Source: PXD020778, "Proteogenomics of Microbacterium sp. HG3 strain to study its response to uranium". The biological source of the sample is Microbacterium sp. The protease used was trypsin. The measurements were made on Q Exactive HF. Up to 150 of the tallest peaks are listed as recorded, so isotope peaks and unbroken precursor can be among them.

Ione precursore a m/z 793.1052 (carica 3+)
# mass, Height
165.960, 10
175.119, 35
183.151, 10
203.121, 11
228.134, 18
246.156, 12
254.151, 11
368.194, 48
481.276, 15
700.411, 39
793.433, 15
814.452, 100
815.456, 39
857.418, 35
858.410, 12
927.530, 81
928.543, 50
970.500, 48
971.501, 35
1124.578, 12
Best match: LTDVHAGYLPGVNILNGANLVAR
Confidence: probable
Chemical formula: C106H173N31O31; Calculated mass: 2376.2914 Da; Precursor error: +1.0 ppm; Bond coverage: 8 of 22; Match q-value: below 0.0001; Observed mass: 2376.294 Da; Stretches of unproven order: L1-Y8, P10-G11, V12-I14, G17-V21
Fragment assignments: y1 = 175.12, internal NI = 228.13, y2 = 246.16, internal PGV = 254.15, internal PGVN = 368.19, internal PGVNI = 481.28, y7 = 700.41, y8 = 814.45, y8 iso1 = 815.46, b8 = 857.42, y9 = 927.53, b9 = 970.50, b9 iso1 = 971.50, b11 = 1124.58